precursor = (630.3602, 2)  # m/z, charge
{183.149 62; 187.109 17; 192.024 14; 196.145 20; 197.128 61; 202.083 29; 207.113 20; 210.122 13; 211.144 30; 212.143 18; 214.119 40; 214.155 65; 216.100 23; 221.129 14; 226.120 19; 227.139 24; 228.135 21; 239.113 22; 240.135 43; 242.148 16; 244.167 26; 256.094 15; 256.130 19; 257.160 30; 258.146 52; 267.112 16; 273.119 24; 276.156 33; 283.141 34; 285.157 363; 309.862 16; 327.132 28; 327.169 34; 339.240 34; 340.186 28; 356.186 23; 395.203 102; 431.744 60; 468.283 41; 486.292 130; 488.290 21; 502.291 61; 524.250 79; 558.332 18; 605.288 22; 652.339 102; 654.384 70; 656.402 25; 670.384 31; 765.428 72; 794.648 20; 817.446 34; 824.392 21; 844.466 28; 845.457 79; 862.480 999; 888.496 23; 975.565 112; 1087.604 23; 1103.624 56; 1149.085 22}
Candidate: GVQIPLKEYGR (99%)
Mods: none
Calculated mass: 1258.7034 Da
Precursor error: +2.0 ppm
Bonds covered: 7 of 10
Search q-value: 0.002
From protein: Inactive rhomboid protein 2 (RHBDF2, Q6PJF5)
Protein positions: 331-341
Organism: Homo sapiens
Precursor neutral mass: 1258.706 Da
Peak annotations: {"183.149": "internal-IP-CO", "211.144": "internal-IP", "228.135": "internal-VQ", "240.135": "internal-KE-H2O", "257.160": "a3", "258.146": "internal-KE", "285.157": "b3", "339.240": "internal-PLK", "395.203": "y3", "431.744": "y7++", "468.283": "internal-PLKE", "488.290": "y8++", "524.250": "y4", "652.339": "y5", "765.428": "y6", "844.466": "y7-H2O", "845.457": "y7-NH3", "862.480": "y7", "975.565": "y8", "1103.624": "y9"}

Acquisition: Sample origin: Homo sapiens. Conditions of this sample: material: cells (anti-HA immunoprecipitate); genotype: HA-iRhom2 wild type; treatment: GFP control; medium: DMEM high glucose with 10% FBS; extract: anti-HA pull-down, on-bead tryptic digest. The enzyme used for digestion was trypsin. Spectra were recorded on Q Exactive using HCD fragmentation.